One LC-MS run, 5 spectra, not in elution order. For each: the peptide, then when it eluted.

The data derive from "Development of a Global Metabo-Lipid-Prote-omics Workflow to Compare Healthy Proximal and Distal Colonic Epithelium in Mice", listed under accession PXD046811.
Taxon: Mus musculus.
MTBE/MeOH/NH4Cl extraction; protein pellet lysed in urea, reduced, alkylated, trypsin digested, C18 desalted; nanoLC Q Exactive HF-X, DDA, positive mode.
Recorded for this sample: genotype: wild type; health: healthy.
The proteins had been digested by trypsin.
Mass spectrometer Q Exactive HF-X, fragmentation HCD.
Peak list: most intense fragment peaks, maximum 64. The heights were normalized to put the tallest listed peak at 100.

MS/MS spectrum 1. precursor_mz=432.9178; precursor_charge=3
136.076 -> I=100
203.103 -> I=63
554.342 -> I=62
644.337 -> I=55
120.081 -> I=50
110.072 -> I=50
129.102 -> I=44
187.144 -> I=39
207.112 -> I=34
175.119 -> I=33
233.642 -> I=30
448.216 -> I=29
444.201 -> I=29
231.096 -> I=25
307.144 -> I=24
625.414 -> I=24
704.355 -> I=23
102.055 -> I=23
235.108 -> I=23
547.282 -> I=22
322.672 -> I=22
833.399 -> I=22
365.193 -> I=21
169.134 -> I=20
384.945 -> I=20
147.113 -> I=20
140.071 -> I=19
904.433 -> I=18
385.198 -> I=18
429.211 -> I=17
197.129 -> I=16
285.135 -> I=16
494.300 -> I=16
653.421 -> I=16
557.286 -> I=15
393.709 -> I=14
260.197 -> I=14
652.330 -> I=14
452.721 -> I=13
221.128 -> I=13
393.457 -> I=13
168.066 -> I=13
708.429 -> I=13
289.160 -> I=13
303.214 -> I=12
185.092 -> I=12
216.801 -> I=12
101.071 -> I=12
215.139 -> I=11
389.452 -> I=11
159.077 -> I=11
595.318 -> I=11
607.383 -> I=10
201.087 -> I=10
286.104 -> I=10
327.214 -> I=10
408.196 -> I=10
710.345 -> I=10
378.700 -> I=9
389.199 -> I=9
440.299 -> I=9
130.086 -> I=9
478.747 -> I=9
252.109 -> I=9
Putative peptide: RGIINVPVGSER, probability 99%
Fragment ions: 554.342 b_5, 644.337 y_6, 175.119 y_1, 448.216 y_4, 102.055 imm. E, 547.282 y_5, 322.672 y_6²⁺, 327.214 b_3, 440.299 b_4
Probable co-eluting peptide: TEYAEFLHC(cam)K/3 at m/z 433.20, with 147.113 y_1, 231.096 b_2, 307.144 y_2, 444.201 y_3, 557.286 y_4, 704.355 y_5, 833.399 y_6, 904.433 y_7
Retention time: 58.6 min

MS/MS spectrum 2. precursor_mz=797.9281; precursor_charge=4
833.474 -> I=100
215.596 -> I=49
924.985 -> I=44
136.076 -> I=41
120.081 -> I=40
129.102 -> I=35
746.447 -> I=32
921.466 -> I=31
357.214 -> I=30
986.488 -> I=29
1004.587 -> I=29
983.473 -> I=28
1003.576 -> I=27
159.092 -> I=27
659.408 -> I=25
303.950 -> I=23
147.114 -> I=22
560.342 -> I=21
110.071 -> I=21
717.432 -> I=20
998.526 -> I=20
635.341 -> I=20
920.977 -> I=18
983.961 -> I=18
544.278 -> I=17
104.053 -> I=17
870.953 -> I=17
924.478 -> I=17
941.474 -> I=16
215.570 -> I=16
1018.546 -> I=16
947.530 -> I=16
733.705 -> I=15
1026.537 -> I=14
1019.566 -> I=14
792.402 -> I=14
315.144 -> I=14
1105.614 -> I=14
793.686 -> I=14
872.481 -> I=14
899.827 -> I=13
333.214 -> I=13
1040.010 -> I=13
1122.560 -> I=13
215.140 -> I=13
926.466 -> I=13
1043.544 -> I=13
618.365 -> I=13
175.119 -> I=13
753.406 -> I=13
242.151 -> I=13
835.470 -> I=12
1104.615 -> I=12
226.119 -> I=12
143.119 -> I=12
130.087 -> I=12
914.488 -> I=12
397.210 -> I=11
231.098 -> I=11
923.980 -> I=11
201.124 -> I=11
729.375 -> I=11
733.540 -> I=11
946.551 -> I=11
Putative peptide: KNLYVVTEAYEVSKDTMLTGLSSVNLSVK, probability 99%
Fragment ions: 833.474 y_8, 136.076 imm. Y, 129.102 y_1-H2O, 746.447 y_7, 986.488 b_17²⁺, 1004.587 y_10 13C, 1003.576 y_10, 659.408 y_6, 147.114 y_1, 560.342 y_5, 717.432 b_6, 920.977 b_16²⁺, 104.053 imm. M, 1018.546 b_9, 947.530 b_8, 1105.614 y_11 13C, 333.214 y_3, 215.140 y_4-NH3²⁺, 618.365 b_5, 1104.615 y_11, 226.119 b_2-NH3, 130.087 y_1-NH3, 729.375 b_19³⁺, 946.551 y_9
Retention time: 112.1 min

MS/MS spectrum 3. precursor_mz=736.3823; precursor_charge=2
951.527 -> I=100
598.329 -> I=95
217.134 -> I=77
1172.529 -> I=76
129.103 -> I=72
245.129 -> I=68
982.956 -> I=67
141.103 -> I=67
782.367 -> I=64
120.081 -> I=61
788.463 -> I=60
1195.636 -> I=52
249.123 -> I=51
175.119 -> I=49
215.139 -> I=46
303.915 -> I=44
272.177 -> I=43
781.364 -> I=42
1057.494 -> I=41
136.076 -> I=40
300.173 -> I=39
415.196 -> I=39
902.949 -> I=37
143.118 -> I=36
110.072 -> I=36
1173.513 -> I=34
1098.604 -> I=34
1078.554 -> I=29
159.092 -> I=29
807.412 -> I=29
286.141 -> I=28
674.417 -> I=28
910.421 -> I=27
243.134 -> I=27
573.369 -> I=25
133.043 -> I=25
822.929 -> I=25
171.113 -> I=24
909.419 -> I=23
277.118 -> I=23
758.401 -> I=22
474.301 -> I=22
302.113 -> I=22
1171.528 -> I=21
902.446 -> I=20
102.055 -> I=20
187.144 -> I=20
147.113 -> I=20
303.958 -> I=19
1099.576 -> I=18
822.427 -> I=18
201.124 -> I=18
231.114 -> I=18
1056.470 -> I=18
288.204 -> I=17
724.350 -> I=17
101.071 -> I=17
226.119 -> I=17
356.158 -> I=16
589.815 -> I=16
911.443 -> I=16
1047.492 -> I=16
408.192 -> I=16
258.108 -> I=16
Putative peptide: EFPFYNTVSVLR, probability 99%
Fragment ions: 951.527 y_8, 598.329 y_10²⁺, 120.081 imm. F, 788.463 y_7, 249.123 a_2, 175.119 y_1, 136.076 imm. Y, 1098.604 y_9, 674.417 y_6, 573.369 y_5, 277.118 b_2, 474.301 y_4, 102.055 a_1, 288.204 y_2, 356.158 b_3-H2O, 589.815 y_10-NH3²⁺, 408.192 internal PFY
Probable co-eluting peptide: LWDFQGFEC(cam)IR/2 at m/z 735.85, with 300.173 b_2, 415.196 b_3, 724.350 y_5, 781.364 y_6, 1171.528 y_9
Retention time: 101.6 min

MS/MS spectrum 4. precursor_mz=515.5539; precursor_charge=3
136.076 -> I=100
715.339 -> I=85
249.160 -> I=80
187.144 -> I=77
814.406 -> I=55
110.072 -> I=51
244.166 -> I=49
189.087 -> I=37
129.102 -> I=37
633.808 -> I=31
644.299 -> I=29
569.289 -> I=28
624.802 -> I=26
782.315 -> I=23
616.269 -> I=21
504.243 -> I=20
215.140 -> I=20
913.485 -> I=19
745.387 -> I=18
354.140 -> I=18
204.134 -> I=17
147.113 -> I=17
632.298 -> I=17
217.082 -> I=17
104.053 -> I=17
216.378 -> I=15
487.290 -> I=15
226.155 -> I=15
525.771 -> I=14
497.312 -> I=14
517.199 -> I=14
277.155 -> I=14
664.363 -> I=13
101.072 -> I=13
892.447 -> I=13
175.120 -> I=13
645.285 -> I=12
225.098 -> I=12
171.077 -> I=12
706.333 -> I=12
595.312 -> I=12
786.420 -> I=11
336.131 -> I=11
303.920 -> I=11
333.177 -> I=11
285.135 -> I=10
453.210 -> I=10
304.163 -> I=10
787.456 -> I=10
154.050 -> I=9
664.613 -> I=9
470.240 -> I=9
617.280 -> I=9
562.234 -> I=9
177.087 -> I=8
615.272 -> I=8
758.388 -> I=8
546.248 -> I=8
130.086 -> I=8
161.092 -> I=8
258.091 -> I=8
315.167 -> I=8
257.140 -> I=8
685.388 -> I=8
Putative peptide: M(ox)REEYGMQAEER, probability 98%
Fragment ions: 136.076 imm. Y, 782.315 b_6, 504.243 y_4, 632.298 y_5, 104.053 imm. M, 101.072 imm. Q, 175.120 y_1, 304.163 y_2, 562.234 b_4, 615.272 y_5-NH3
Retention time: 35.1 min

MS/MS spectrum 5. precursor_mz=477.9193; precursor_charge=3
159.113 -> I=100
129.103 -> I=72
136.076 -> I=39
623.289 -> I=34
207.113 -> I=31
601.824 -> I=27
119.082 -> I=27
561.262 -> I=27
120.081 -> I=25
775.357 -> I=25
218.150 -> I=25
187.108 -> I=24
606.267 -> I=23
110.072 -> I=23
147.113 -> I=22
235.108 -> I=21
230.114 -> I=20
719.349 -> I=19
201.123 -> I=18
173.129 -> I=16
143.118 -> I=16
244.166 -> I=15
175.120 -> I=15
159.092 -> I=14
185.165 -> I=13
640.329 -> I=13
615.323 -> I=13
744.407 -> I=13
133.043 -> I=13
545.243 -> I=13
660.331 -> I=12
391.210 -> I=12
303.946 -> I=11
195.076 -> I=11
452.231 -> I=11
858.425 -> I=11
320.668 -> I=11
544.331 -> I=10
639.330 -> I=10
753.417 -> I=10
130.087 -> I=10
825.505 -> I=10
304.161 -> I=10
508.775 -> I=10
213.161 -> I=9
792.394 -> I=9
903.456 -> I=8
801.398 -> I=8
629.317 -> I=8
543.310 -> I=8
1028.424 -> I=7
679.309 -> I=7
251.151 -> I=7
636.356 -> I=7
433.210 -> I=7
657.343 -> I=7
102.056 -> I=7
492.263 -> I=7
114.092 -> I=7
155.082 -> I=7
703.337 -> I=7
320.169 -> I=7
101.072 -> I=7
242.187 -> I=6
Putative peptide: TQSVLKDVGAEER, probability 99%
Fragment ions: 601.824 y_11²⁺, 561.262 y_5, 775.357 y_7, 230.114 b_2, 175.120 y_1, 660.331 y_6, 452.231 y_8²⁺, 304.161 y_2, 508.775 y_9²⁺, 903.456 y_8, 629.317 b_12²⁺, 433.210 y_3, 657.343 y_12-NH3²⁺, 102.056 imm. E, 101.072 imm. Q
Retention time: 48.5 min